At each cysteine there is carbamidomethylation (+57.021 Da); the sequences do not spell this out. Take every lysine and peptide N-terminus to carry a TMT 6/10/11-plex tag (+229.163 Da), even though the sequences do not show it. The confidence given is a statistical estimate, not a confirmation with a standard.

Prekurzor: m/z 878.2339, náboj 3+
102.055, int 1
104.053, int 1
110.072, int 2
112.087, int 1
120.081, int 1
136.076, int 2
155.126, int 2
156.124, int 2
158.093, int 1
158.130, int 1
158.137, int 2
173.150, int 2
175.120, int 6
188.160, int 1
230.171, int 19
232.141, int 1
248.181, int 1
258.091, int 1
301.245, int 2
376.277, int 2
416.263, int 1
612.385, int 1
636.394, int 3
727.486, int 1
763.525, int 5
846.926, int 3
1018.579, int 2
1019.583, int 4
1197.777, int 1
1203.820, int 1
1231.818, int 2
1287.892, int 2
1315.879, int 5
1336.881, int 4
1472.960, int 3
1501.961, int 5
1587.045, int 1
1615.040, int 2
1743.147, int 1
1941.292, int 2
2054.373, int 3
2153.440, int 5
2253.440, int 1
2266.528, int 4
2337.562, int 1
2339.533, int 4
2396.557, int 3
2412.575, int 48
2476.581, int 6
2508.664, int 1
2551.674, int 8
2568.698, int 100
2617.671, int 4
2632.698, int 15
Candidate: GKFM(ox)KPGKVVLVLAGR [90%]
PTMs: oxidation on M4
Elemental formula: C111[13C]16H218N26[15N]4O26S
Monoisotopic mass: 2631.6797 Da
Bond coverage: 4 of 15
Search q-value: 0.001
Protein: Large ribosomal subunit protein eL27 (RPL27, P61353)
Taxon: Homo sapiens
Measured neutral mass: 2631.680 Da
Fragment matches:
mz,ion
104.05,immonium M
112.09,immonium R-NH3
120.08,immonium F
158.09,y1-NH3
175.12,y1
230.17,tag ion
232.14,y2
416.26,y4
727.49,y7
763.53,a3
1231.82,b5-CH4SO
1743.15,b8-CH4SO
1941.29,b10-CH4SO
2054.37,b11-CH4SO
2153.44,b12-CH4SO
2266.53,b13-CH4SO
2337.56,b14-CH4SO
2632.70,precursor

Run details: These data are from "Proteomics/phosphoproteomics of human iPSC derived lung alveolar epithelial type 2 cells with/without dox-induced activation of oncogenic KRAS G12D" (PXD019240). Material from Homo sapiens was analysed. The sample: strain: iPSC line with NKX2-1 GFP and SFTPC tdTomato reporters; material: iPSC-derived alveolar epithelial type 2 cells; genotype: doxycycline-inducible KRAS G12D in AAVS1; extract: whole proteome; tmt mix: doxycycline vs vehicle. Proteolytic enzyme: trypsin. Instrument of acquisition: Q Exactive HF-X. Note that fragments of known charge are reported as if singly charged.